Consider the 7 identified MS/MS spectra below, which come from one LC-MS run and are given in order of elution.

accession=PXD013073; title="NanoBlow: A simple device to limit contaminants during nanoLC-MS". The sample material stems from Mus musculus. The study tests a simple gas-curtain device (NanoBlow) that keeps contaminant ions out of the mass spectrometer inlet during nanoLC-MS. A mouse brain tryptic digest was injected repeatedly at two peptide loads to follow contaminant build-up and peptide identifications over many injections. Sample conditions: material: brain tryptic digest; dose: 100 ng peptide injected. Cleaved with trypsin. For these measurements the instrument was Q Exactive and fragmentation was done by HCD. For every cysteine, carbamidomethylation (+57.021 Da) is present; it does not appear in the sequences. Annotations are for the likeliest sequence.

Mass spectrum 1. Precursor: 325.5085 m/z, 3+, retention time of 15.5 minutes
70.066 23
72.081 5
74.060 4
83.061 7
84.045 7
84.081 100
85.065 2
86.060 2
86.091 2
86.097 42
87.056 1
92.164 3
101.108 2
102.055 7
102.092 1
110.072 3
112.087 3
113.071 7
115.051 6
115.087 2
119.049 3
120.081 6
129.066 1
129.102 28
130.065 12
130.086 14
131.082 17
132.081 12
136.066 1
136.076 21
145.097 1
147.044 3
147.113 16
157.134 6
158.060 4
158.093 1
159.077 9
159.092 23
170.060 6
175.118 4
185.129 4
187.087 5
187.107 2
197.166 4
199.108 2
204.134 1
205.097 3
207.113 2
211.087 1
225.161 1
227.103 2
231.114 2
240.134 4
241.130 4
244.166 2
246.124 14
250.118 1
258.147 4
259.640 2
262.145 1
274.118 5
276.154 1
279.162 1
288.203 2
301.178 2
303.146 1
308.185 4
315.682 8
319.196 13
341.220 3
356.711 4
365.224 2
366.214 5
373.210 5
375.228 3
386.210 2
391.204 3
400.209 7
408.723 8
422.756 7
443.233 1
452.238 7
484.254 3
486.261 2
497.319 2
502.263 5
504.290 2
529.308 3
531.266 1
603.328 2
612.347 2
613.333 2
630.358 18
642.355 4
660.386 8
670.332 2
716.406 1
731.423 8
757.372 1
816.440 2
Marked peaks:
- 70.07: immonium P
- 74.06: y1++
- 84.05: immonium E-H2O
- 84.08: immonium K-NH3
- 101.11: immonium K
- 102.06: immonium E
- 112.09: immonium R-NH3
- 129.10: y1-H2O
- 130.09: y1-NH3
- 131.08: a2
- 147.11: y1
- 159.08: b2
- 159.09: immonium W
- 187.11: y3++
- 258.15: y2-H2O
- 276.15: y2
- 315.68: y5++
- 373.21: y3
- 400.21: y6-NH3++
- 408.72: y6++
- 443.23: y7-H2O++
- 452.24: y7++
- 484.25: internal-TRPE
- 529.31: y4
- 531.27: internal-SWTR
- 612.35: y5-H2O
- 613.33: y5-NH3
- 630.36: y5
- 816.44: y6
Call: ASWTRPEK, probability 99%
PTMs: none; Explained intensity: 51%; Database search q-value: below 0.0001
Probably mixed in: KLAYRPPK, 3+, precursor 324.87. Ions: y2 244.17, y3 341.22, y4 497.32, y5 660.39, y6 731.42

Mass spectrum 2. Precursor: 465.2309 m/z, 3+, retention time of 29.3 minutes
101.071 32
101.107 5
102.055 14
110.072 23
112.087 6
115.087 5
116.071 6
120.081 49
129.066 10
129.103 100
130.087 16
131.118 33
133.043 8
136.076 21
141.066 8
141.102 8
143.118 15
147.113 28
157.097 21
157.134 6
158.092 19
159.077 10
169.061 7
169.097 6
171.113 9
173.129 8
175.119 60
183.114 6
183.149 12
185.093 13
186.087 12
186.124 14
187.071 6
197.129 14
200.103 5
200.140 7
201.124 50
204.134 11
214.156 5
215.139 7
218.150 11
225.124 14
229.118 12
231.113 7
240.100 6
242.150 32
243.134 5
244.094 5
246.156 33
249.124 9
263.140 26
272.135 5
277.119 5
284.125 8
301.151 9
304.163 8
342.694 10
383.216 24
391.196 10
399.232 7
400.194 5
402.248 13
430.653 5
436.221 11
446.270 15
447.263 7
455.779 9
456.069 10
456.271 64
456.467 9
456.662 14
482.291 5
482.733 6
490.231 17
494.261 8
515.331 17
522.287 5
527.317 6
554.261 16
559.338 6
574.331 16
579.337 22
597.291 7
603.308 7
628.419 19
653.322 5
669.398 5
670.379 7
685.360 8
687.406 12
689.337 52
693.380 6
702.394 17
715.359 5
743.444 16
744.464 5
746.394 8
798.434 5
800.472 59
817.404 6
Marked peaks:
- 101.07: immonium Q
- 110.07: immonium H
- 112.09: immonium R-NH3
- 133.04: immonium C(cam)
- 157.10: a2
- 158.09: y1-NH3
- 175.12: y1
- 185.09: b2
- 246.16: y2
- 383.22: y3
- 579.34: y5
- 693.38: y6
Call: SPIDQCNPVHAR, probability 99%
PTMs: only the fixed ones; Explained intensity: 18%; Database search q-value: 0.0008; Protein: Protein cornichon homolog 3 (Cnih3, Q6ZWS4); Organism: Mus musculus
Probably mixed in: KGDLLLNR, 2+, precursor 464.78. Ions: b2 186.12, b3 301.15, y3 402.25, y4 515.33, b5 527.32, y5 628.42, y6 743.44

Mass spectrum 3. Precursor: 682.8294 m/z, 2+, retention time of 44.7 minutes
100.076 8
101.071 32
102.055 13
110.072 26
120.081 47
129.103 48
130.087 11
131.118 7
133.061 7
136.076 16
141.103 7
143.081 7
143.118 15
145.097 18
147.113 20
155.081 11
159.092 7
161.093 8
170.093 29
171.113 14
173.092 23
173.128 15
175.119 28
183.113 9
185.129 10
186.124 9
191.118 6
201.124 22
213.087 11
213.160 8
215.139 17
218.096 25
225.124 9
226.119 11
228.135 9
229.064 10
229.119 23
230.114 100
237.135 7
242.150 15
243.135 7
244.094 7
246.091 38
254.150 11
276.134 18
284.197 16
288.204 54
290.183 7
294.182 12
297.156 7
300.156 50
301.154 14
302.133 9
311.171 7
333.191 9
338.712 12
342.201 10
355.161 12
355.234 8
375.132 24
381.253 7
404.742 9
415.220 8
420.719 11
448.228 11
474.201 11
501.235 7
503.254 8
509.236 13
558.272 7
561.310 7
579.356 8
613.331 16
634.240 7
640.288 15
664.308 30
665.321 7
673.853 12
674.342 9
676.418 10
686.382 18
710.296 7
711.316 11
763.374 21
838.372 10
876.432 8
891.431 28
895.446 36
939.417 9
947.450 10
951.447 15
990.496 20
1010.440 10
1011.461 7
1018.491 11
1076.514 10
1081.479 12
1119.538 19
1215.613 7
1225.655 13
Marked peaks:
- 101.07: immonium Q
- 102.06: immonium E
- 175.12: y1
- 218.10: a2
- 229.06: b2-NH3
- 246.09: b2
- 375.13: b3
- 474.20: b4
- 664.31: y5
- 763.37: y6
- 891.43: y7
- 990.50: y8
- 1119.54: y9
Call: NMEVQVTQEMR, probability 90%
PTMs: none; Explained intensity: 19%; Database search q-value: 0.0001; Protein: C-Jun-amino-terminal kinase-interacting protein 3 (Mapk8ip3, Q9ESN9); Organism: Mus musculus

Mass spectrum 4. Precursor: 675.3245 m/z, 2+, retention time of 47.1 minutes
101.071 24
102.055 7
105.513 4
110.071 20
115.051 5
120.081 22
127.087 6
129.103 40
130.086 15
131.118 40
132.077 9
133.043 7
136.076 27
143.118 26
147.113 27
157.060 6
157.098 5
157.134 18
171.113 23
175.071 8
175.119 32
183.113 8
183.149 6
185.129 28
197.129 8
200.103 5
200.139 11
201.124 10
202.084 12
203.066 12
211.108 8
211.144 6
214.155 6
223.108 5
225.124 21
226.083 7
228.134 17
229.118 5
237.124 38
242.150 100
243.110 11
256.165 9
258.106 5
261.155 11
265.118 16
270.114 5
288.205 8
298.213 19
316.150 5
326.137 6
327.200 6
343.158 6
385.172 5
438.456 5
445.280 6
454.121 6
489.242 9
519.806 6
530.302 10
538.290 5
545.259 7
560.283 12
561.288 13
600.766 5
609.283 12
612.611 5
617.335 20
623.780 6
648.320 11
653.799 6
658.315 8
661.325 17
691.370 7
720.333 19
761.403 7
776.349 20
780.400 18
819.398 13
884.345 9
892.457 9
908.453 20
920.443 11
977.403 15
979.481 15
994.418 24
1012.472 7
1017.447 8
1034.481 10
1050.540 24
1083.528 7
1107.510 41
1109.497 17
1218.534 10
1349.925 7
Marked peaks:
- 129.10: y1-H2O
- 130.09: y1-NH3
- 133.04: immonium C(cam)
- 147.11: y1
- 175.07: a2
- 203.07: b2
- 261.16: y2
- 316.15: b3
- 445.28: y4
- 720.33: y6
- 819.40: y7
- 920.44: y8
- 1034.48: y9
Call: SDLNTVCDALNK, probability 90%
PTMs: only the fixed ones; Explained intensity: 14%; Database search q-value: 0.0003; Protein: Tryptophan 5-hydroxylase 2 (Tph2, Q8CGV2); Organism: Mus musculus
Probably mixed in: ALIAAQYSGAQVR, 2+, precursor 674.38. Ions: y1 175.12, b2 185.13, b3 298.21, y5 530.30, y6 617.34, y7 780.40, y8 908.45

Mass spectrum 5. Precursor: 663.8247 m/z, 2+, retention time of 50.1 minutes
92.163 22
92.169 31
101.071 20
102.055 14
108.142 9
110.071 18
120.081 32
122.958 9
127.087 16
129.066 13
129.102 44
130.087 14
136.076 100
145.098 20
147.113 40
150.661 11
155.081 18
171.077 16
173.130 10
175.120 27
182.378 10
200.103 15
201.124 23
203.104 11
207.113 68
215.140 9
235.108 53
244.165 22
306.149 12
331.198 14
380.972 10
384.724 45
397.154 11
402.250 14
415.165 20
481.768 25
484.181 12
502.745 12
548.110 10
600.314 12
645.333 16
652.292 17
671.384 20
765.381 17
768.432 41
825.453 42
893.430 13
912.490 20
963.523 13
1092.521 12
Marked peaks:
- 101.07: immonium Q
- 175.12: y1
- 384.72: y8++
- 397.15: b4-H2O
- 402.25: y4
- 415.17: b4
- 484.18: b5-H2O
- 671.38: y7
- 768.43: y8
- 825.45: y9
- 912.49: y10
Call: (-17.03)-QMATSGPPTAGGLR, probability 90%
PTMs: cyclisation to pyroglutamate on the N-terminus; Explained intensity: 25%; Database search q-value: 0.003; Protein: Small VCP/p97-interacting protein (Svip, Q3UZP4); Organism: Mus musculus

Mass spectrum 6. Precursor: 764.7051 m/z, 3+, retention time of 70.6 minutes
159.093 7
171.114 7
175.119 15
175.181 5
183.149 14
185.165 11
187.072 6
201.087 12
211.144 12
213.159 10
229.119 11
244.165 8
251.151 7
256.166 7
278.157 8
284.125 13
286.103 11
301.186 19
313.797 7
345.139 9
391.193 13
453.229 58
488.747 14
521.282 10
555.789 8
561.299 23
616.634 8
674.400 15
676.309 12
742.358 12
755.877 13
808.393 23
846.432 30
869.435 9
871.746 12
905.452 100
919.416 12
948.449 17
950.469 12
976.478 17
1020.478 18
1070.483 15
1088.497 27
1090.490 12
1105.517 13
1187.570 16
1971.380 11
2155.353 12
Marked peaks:
- 171.11: b2
- 175.12: y1
- 187.07: internal-GE
- 201.09: internal-AE
- 229.12: internal-EV
- 284.13: internal-PGE
- 453.23: y8++
- 488.75: y9++
- 521.28: y4
- 742.36: b9-H2O
- 808.39: y7
- 905.45: y8
- 976.48: y9
- 1070.48: b13-H2O
- 1088.50: b13
- 1105.52: y10
- 1187.57: b14
Call: GLGAAEFGGAAGEVEAPGETFAQR, probability 90%
PTMs: none; Explained intensity: 50%; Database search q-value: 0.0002; Protein: Polymerase (RNA) II (DNA directed) polypeptide M (Polr2m, A0A3B2WBC6); Organism: Mus musculus

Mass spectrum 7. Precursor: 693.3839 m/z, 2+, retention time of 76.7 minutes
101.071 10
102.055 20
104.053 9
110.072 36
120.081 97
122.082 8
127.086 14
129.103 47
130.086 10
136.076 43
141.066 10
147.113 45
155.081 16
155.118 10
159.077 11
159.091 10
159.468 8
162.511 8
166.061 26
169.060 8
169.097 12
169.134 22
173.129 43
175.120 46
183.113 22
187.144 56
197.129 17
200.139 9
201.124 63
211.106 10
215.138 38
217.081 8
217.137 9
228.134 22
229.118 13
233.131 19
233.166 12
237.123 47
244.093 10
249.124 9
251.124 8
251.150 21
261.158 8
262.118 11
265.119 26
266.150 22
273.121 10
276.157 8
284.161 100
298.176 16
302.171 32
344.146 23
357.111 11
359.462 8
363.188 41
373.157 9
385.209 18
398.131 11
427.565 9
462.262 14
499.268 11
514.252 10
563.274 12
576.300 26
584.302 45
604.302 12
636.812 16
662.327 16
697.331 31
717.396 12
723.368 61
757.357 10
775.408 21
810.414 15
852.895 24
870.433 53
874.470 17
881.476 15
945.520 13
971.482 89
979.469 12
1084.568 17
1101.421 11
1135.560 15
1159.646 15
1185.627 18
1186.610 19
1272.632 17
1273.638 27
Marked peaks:
- 102.06: immonium E
- 120.08: immonium F
- 129.10: y1-H2O
- 130.09: y1-NH3
- 147.11: y1
- 173.13: a2
- 183.11: b2-H2O
- 187.14: internal-TL-CO
- 197.13: internal-TL-H2O
- 201.12: b2
- 215.14: internal-TL
- 217.08: internal-SE
- 249.12: internal-TF
- 262.12: internal-FN
- 276.16: y2
- 284.16: b3-H2O
- 302.17: b3
- 363.19: y3
- 462.26: y4
- 576.30: y5
- 584.30: y10-H2O++
- 723.37: y6
- 870.43: y7
- 971.48: y8
- 1084.57: y9
- 1185.63: y10
- 1272.63: y11
Call: ISTLTFFNVSEK, probability 90%
PTMs: none; Explained intensity: 50%; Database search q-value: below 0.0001; Protein: Opioid binding protein/cell adhesion molecule-like (Opcml, G5E8G3); Organism: Mus musculus
Probably mixed in: DLDVAVLVGSM(+15.99)PR, 2+, precursor 694.37. Ions: y1 175.12, b2 229.12, b3 344.15, b5 514.25, y6 662.33, y9 945.52